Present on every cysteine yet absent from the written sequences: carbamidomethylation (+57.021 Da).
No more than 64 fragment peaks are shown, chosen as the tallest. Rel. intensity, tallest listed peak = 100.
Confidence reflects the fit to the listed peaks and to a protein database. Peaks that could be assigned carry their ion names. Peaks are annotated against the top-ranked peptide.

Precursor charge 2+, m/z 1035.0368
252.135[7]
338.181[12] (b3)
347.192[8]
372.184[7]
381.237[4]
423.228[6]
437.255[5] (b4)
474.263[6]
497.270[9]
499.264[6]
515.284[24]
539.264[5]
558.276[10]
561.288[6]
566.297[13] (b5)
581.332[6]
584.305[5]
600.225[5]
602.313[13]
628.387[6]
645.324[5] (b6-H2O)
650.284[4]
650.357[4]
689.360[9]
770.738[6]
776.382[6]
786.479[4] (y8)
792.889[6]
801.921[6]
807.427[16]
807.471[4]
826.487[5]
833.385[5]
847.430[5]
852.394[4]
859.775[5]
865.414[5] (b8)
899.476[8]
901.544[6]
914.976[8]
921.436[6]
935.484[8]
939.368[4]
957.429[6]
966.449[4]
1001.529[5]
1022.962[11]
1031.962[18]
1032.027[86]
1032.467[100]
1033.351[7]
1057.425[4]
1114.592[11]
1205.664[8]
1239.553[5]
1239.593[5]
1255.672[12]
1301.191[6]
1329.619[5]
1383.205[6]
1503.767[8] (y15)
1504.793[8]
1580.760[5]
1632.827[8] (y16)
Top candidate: SIHVEPSDGFDVGAILSVAR
P(correct): 90%
Other possibilities: none in contention
PTMs: none
Elemental formula: C91H145N25O30
Error: +0.1 ppm
Bond coverage: 5 of 19
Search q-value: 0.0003
Measured neutral mass: 2068.059 Da
Residues the ladder does not order: S1-H3, P6-D8, G9-V12, G13-R20

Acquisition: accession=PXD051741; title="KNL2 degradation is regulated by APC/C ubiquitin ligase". Origin (species): Arabidopsis thaliana. Sample details: extract: IgG bead affinity purification, in-gel tryptic digest. Digestion of the proteins employed trypsin. MS/MS acquired on maXis.